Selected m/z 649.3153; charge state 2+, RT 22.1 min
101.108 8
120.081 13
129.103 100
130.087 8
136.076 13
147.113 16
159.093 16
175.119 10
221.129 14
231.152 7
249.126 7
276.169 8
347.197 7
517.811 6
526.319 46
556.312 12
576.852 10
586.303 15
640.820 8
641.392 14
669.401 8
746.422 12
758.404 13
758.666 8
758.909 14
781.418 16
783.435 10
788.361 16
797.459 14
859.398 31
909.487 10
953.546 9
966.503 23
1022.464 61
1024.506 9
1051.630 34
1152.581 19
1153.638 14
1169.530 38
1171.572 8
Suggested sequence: KFYASDYFTR [99%]
PTMs: none; Chemical formula: C62H84N14O17; Monoisotopic mass: 1296.6139 Da; Mass error: +1.7 ppm; Share of listed intensity explained: 30%; Bonds covered: 7 of 9; Protein's organism: Acididesulfobacillus acetoxydans; Order not shown by the fragments: S5-D6, Y7-F8
Ion assignments:
- 101.108: a1
- 120.081: Imm-F
- 136.076: Imm-Y
- 175.119: y1
- 276.169: b2
- 586.303: y4
- 788.361: y6
- 859.398: y7
- 1022.464: b8
- 1169.530: y9

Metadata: Sample source (organism): Acididesulfobacillus acetoxydans. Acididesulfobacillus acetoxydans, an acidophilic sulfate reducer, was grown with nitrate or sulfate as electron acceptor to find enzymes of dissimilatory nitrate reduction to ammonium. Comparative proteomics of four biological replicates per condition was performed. Sample conditions: strain: DSM 29876; material: cells; medium: anoxic basal medium with glycerol and yeast extract; time: mid-exponential phase; treatment: nitrate as electron acceptor (20 mM nitrate). Enzymatic digestion was performed using trypsin. Instrument: Orbitrap Exploris 480; fragmentation: HCD.